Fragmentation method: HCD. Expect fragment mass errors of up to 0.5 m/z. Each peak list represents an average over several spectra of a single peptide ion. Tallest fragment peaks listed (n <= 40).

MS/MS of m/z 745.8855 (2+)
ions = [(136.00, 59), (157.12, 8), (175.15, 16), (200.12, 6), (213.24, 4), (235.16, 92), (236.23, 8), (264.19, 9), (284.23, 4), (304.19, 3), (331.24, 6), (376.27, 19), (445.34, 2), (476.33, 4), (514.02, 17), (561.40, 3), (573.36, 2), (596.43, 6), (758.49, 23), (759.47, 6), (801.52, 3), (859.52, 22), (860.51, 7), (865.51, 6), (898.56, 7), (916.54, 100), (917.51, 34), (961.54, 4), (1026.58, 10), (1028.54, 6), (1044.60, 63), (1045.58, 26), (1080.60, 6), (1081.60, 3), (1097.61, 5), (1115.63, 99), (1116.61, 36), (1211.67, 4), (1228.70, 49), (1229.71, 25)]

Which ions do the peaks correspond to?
[(175.15, "y(1) +R"), (758.49, "y(6)"), (859.52, "y(7) +T"), (916.54, "y(8) +G"), (1044.60, "y(9) +Q"), (1115.63, "y(10) +A"), (1228.70, "y(11) +I"), (376.27, "b(3) +YVI"), (157.12, "y(1)-H2O"), (898.56, "y(8)-H2O"), (514.02, "y(9)-H2O^2"), (1097.61, "y(10)-H2O"), (1211.67, "y(11)-NH3"), (235.16, "a(2)"), (1026.58, "y(9)-H2O or a(10)"), (759.47, "y(6) isotope"), (860.51, "y(7) isotope"), (917.51, "y(8) isotope"), (1045.58, "y(9) isotope"), (1116.61, "y(10) isotope"), (1229.71, "y(11) isotope")]

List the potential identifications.
1. YVIAQGTYGTVYR (0.99)

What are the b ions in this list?
b3.

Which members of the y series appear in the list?
y1, y6, y7, y8, y9, y10 and y11.

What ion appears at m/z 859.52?
Peak at m/z 859.52, assigned y(7): the last 7 residues (TYGTVYR), charge 1+.